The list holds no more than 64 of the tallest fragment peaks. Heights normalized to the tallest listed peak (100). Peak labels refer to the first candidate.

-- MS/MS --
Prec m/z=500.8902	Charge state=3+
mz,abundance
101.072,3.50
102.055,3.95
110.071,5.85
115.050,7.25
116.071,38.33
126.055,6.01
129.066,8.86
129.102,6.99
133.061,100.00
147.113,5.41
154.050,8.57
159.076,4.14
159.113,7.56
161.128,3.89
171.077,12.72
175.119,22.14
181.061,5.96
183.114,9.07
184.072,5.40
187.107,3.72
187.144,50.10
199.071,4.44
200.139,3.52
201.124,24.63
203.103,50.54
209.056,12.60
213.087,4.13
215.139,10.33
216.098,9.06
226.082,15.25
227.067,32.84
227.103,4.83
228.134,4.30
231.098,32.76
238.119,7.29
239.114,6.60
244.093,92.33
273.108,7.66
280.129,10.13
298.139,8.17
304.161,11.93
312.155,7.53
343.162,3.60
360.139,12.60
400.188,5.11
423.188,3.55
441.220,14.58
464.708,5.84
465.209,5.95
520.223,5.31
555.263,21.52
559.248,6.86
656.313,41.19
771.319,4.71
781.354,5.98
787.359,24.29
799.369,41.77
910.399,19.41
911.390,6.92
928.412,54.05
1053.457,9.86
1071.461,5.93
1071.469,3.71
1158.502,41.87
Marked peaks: 101.072 is imm. Q | 102.055 is imm. E | 110.071 is imm. H | 159.113 is internal VS-CO | 175.119 is y1+ | 187.107 is internal VS | 200.139 is internal QV-CO | 203.103 is internal SE(me)-CO | 213.087 is internal SE(me)-H2O | 216.098 is a2+ | 226.082 is b2-H2O+ | 227.067 is b2-NH3+ | 228.134 is internal QV | 231.098 is internal SE(me) | 244.093 is b2+ | 273.108 is internal E(me)E | 304.161 is y2+ | 343.162 is b3+ | 360.139 is internal SE(me)E | 400.188 is y6++ | 441.220 is y3+ | 464.708 is y7++ | 465.209 is y7++ isotope | 555.263 is y4+ | 656.313 is y5+ | 781.354 is y6-H2O+ | 799.369 is y6+ | 910.399 is y7-H2O+ | 911.390 is y7-NH3+ | 928.412 is y7+ | 1053.457 is y8-H2O+ | 1071.469 is y8+ | 1158.502 is y9+
Candidate sequences:
#1 DQVSE(me)EE(me)TNHER [0.90]
Modifications: methylation on E5 and methylation on E7; Elemental formula: C59H93N19O27; Precursor error: -0.0 ppm; Explained intensity: 59%; Backbone bonds with an ion: 10 of 11; Protein: Elongation factor Ts (tsf, P80700); Residues: 195-206; Protein's organism: Bacillus subtilis; Observed mass: 1499.649 Da; Order not fixed by the main ion series: D1-Q2

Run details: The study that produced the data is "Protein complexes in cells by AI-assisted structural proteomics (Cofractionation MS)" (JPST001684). The biological material was derived from Bacillus subtilis subsp. subtilis str. 168. Proteolysis: trypsin. Mass spectrometer used: Q Exactive.